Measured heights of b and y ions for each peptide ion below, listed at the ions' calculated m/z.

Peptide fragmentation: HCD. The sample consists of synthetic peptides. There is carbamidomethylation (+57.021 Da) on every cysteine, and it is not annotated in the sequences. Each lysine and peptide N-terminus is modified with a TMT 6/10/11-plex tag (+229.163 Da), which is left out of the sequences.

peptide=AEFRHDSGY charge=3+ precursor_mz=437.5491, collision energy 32
182.081 = 720 y1
239.103 = 190 y2
367.213 = 200 b4++
430.250 = 230 b2
435.743 = 180 b5++
493.256 = 1000 b6++
536.772 = 420 b7++
565.283 = 960 b8++
733.419 = 80 b4

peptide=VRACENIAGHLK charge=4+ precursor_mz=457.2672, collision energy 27
243.174 = 10 b2++
245.184 = 20 y2++
313.713 = 200 y3++
342.224 = 90 y4++
376.276 = 620 y1
377.742 = 30 y5++
423.229 = 10 b5++
434.284 = 20 y6++
446.570 = 600 b10+++
480.250 = 170 b6++
484.264 = 100 b11+++
489.360 = 680 y2
491.306 = 30 y7++
536.792 = 170 b7++
555.827 = 20 y8++
572.311 = 220 b8++
600.821 = 1000 b9++
626.419 = 20 y3
669.351 = 130 b10++
683.440 = 40 y4
1200.636 = 10 b9

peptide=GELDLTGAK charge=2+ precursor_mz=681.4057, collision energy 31
287.192 = 70 b1
376.276 = 230 y1
416.234 = 260 b2
447.313 = 70 y2
504.334 = 300 y3
529.318 = 180 b3
605.382 = 300 y4
644.345 = 1000 b4
718.466 = 810 y5
757.429 = 190 b5
833.493 = 240 y6
858.477 = 180 b6
915.498 = 110 b7
946.577 = 200 y7
986.536 = 160 b8
1075.620 = 30 y8

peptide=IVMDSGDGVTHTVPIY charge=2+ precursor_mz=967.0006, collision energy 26
182.081 = 22 y1
295.165 = 22 y2
343.254 = 133 b1
392.218 = 322 y3
442.323 = 44 b2
491.286 = 56 y4
573.363 = 11 b3
671.337 = 233 b11++
688.390 = 111 b4
721.861 = 733 b12++
729.393 = 33 y6
771.395 = 1000 b13++
819.922 = 67 b14++
830.441 = 22 y7
832.444 = 33 b6
876.464 = 311 b15++
947.471 = 100 b7
986.531 = 22 y9
1004.492 = 22 b8
1103.560 = 67 b9
1204.608 = 56 b10
1341.667 = 22 b11
1442.715 = 22 b12
1541.783 = 44 b13

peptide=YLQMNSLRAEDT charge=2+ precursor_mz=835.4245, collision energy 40
120.066 = 50 y1
235.092 = 60 y2
393.234 = 1000 b1
506.318 = 560 b2
591.273 = 70 y5
618.342 = 130 b8++
634.376 = 740 b3
718.382 = 90 b10++
765.417 = 310 b4
775.895 = 210 b11++
791.389 = 60 y7
879.460 = 270 b5
905.432 = 50 y8
966.492 = 220 b6
1036.473 = 70 y9
1079.576 = 70 b7
1164.531 = 60 y10
1277.615 = 130 y11

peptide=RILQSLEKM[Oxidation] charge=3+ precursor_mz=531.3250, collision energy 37
166.053 = 183 y1
193.639 = 117 b1++
250.181 = 50 b2++
306.723 = 200 b3++
370.753 = 250 b4++
386.271 = 100 b1
414.269 = 550 b5++
470.811 = 367 b6++
523.311 = 200 y2
535.332 = 1000 b7++
612.439 = 217 b3
652.354 = 633 y3
713.961 = 150 b8++
740.498 = 183 b4
827.530 = 250 b5
852.470 = 167 y5
940.614 = 200 b6
1069.657 = 400 b7

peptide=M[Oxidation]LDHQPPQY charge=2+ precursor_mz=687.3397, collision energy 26
310.140 = 10 y2
407.193 = 110 y3
435.721 = 120 b5++
484.247 = 70 b6++
504.245 = 1000 y4
596.803 = 90 b8++
605.317 = 60 b3
632.304 = 20 y5
742.376 = 150 b4
870.434 = 640 b5
967.487 = 20 b6